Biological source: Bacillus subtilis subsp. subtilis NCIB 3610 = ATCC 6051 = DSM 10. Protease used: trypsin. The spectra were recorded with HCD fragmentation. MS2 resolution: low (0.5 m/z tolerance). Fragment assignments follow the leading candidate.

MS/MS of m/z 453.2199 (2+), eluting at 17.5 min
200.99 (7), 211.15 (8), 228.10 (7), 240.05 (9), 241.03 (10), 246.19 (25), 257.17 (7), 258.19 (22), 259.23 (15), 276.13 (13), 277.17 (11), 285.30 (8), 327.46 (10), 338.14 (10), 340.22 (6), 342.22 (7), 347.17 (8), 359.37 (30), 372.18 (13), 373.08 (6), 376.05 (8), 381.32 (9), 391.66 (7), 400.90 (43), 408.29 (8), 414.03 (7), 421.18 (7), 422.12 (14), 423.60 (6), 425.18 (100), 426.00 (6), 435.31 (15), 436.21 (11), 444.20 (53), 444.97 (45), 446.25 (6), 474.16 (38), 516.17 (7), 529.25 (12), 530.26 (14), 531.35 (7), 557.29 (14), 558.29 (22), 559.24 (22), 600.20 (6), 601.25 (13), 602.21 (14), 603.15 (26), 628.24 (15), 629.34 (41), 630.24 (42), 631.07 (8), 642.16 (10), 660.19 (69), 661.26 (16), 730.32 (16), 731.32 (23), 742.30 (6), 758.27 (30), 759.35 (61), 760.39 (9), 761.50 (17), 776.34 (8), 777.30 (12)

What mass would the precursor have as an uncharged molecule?
Neutral mass: 904.425 Da; formula: (m/z − 1.00728) × 2.

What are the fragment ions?
  359.37 y3+
  474.16 y4+
  603.15 y5+
  761.50 y7+
  381.32 y7++
  731.32 b8+
  342.22 y3-NH3+
  285.30 b4-H2O+
  414.03 b5-H2O+
  529.25 b6-H2O+
  246.19 y2+ or b3+
  660.19 y6+ or b7+
  444.20 parent-H2O++

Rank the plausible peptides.
SGTGEDIAR
Confidence in the match: confident, 99%
Lower-ranked matches: -

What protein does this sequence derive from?
Putative oxidoreductase YtkK (ytkK, O34308), residues 214 to 222.

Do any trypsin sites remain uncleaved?
The peptide contains none.

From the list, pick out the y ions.
y3, y4, y5 and y7.

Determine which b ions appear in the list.
b8.